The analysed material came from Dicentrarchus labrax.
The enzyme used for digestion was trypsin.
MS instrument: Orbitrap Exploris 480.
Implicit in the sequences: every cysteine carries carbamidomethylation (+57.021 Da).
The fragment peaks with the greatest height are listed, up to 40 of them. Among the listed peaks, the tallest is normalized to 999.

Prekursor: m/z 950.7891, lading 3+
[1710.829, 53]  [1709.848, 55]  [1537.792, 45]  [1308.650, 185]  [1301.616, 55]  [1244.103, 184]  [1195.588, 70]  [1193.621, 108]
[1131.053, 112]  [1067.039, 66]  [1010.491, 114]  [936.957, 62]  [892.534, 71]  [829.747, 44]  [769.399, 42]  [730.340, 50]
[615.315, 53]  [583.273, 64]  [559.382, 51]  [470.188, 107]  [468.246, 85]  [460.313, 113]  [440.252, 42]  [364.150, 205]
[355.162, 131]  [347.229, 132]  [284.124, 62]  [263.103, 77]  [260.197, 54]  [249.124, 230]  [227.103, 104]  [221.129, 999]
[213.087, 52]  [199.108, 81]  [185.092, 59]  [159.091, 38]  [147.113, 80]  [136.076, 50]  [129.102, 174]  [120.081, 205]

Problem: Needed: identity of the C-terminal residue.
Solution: Lysine (K).

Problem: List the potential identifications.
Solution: TFDPEGAIFYGDTKN[+0.9840]GEDWFVLSLK [firm]

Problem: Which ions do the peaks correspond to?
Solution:
| m/z | ion |
|---|---|
| 120.081 | imm(F) |
| 129.102 | y1-H2O |
| 136.076 | imm(Y) |
| 147.113 | y1 |
| 159.091 | imm(W) |
| 185.092 | int DP-CO |
| 199.108 | int PE-CO |
| 213.087 | int DP |
| 221.129 | a2 |
| 227.103 | int PE |
| 249.124 | b2 |
| 260.197 | y2 |
| 263.103 | int FD |
| 284.124 | int PEG |
| 347.229 | y3 |
| 355.162 | int PEGA |
| 364.150 | b3 |
| 460.313 | y4 |
| 468.246 | int PEGAI |
| 559.382 | y5 |
| 615.315 | int PEGAIF |
| 769.399 | y13++ |
| 829.747 | y22+++ |
| 892.534 | y7 |
| 936.957 | y16++ |
| 1010.491 | y17++ |
| 1067.039 | y18++ |
| 1131.053 | y20++ |
| 1193.621 | y10 |
| 1195.588 | y21++ |
| 1244.103 | y22++ |
| 1301.616 | y23++ |
| 1308.650 | y11 |
| 1537.792 | y13 |
| 1709.848 | y15 |